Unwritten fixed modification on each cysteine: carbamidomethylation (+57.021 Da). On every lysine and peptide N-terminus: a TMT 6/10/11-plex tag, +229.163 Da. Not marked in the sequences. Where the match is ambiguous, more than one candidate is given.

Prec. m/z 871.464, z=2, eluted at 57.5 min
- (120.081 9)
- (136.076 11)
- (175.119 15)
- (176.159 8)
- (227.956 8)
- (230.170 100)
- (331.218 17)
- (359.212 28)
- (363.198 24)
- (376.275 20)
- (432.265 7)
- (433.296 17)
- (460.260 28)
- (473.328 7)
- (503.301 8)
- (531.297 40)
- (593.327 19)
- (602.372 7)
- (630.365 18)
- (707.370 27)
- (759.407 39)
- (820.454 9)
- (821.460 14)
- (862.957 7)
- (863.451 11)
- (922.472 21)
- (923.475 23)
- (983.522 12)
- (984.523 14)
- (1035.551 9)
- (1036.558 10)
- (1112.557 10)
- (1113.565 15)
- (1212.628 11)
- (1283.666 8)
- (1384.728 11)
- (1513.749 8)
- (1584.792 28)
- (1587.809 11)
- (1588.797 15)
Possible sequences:
1. ETAVEYINCGK, 99%
PTMs: only the fixed ones; Molecular formula: C70[13C]8H126N16[15N]2O24S; Matched intensity: 73%; Order taken from the database: none
Peak annotations: 136.08 [Y immonium], 230.17 [whole tag], 331.22 [a1], 359.21 [b1], 376.28 [y1], 432.27 [a2], 433.30 [y2], 460.26 [b2], 503.30 [a3], 531.30 [b3], 593.33 [y3], 602.37 [a4], 630.37 [b4], 707.37 [y4], 759.41 [b5], 820.45 [y5], 862.96 [prec-17^2], 863.45 [prec-17^2 13C], 922.47 [b6], 923.48 [b6 13C], 983.52 [y6], 984.52 [y6 13C], 1035.55 [b7], 1036.56 [b7 13C], 1112.56 [y7]

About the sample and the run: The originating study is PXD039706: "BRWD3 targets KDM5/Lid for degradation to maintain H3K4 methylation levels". The sample was sourced from Drosophila melanogaster. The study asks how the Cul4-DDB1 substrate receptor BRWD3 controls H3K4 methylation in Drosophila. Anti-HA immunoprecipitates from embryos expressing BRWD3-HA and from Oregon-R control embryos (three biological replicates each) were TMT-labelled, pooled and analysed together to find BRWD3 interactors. Recorded for this sample: material: embryos; time: 18-24 h after egg laying; extract: anti-HA immunoprecipitation; mixed conditions: BRWD3-HA IP and Oregon-R control IP, 3 replicates each. The enzyme used for digestion was trypsin. Acquisition: HCD on Orbitrap Fusion.